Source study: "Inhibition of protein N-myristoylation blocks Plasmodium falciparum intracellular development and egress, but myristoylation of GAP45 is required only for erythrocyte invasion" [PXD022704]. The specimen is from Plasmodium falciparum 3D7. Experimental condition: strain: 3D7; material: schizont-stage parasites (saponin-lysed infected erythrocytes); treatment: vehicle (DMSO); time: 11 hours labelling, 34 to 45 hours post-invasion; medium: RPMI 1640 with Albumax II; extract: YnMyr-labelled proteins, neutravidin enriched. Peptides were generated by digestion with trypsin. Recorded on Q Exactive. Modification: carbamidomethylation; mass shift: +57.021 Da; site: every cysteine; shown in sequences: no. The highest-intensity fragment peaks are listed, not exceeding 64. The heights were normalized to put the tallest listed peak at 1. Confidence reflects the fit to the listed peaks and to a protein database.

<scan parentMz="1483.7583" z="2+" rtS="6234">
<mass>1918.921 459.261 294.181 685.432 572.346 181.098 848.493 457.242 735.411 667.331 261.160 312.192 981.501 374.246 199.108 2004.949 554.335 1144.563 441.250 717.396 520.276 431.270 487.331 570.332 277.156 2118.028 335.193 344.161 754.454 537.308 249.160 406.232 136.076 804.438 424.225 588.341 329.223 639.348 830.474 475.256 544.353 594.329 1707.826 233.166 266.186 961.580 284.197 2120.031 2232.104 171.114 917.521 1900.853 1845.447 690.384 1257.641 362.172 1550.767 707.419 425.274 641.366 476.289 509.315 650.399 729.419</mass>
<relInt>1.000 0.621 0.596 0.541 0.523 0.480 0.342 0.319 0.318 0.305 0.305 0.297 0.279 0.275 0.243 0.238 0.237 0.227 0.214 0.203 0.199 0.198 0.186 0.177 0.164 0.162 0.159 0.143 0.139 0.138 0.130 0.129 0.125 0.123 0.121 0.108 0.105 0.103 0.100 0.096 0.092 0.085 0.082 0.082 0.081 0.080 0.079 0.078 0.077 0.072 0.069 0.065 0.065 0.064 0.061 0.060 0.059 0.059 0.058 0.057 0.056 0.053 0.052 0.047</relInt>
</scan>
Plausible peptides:
1. IYPTIFILSPDGTYQLYSNIFNATSK | 99%
Elemental formula: C140H208N30O41; Calculated monoisotopic mass: 2965.5113 Da; Precursor error: -3.1 ppm; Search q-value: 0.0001; Protein: DnaJ protein, putative (PF3D7_0823800, Q8IB72); Neutral mass: 2965.502 Da; Residues whose order the peaks leave open: I1-Y2, P3-T4, P10-Q15, S18-F21, T24-K26
Annotation: y_3 = 335.193, y_4 = 406.232, y_5 = 520.276, y_9 = 981.501, y_10 = 1144.563, y_11 = 1257.641, y_17 = 1918.921, y_20 = 2232.104, b_2 = 277.156, b_4 = 475.256, b_5 = 588.341, b_6 = 735.411, b_7 = 848.493, b_8 = 961.580, b_4-H2O = 457.242, b_5-H2O = 570.332, b_6-H2O = 717.396, b_7-H2O = 830.474, a_2 = 249.160, a_6 = 707.419, internal-PTI-H2O = 294.181, internal-PTI = 312.192, internal-YPT-H2O = 344.161, internal-YPT = 362.172, internal-IFI = 374.246, internal-PTIF = 459.261, internal-IFIL = 487.331, internal-PTIFI = 572.346, internal-PTIFIL = 685.432, imm(Y) = 136.076